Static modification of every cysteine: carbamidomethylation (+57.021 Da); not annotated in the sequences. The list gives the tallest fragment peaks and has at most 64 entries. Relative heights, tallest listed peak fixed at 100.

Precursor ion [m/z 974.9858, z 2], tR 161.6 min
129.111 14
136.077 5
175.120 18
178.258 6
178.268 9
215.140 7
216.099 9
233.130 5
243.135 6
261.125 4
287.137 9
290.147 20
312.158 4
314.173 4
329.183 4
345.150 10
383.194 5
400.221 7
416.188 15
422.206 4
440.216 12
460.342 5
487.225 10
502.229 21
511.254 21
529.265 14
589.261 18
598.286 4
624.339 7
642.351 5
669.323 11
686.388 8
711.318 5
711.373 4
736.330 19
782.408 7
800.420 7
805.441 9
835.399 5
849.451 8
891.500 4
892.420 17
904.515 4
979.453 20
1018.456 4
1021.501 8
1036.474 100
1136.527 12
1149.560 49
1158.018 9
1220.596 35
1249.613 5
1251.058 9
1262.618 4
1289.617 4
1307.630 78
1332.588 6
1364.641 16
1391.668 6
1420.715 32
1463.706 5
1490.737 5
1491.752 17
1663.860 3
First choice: ELSQALSAIGSGVFSPDDR
P(correct): 99%
Runners-up: n/a
Mods: none
Formula: C83H133N23O31
Mass error: +1.7 ppm
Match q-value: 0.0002
Order taken from the database: E1-L2, S3-Q4, P16-D17
Fragment ions:
175.120,y1
215.140,a2
216.099,int(SQ)
243.135,b2
287.137,int(SQA)
290.147,y2
312.158,b3-18
329.183,int(LSQ)
400.221,int(LSQA)
440.216,b4-18
502.229,y4
511.254,b5-18
529.265,b5
589.261,y5
624.339,b6-18
642.351,b6
711.373,b7-18
736.330,y6
782.408,b8-18
800.420,b8
835.399,y7
892.420,y8
979.453,y9
1018.456,y10-18
1036.474,y10
1149.560,y11
1220.596,y12
1289.617,y13-18
1307.630,y13
1420.715,y14
1491.752,y15

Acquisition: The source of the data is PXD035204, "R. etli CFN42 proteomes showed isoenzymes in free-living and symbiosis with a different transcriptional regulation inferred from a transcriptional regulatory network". The analysed material came from Rhizobium etli CFN 42. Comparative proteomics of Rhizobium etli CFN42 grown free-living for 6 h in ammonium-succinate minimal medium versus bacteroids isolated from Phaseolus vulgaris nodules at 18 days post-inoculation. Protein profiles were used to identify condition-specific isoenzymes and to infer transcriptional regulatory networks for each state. Recorded for this sample: strain: CFN42; material: bacteroids from root nodules; setting: symbiosis with Phaseolus vulgaris; time: 18 days post-inoculation. Protease used: trypsin. Note that the data were acquired on LTQ with HCD fragmentation.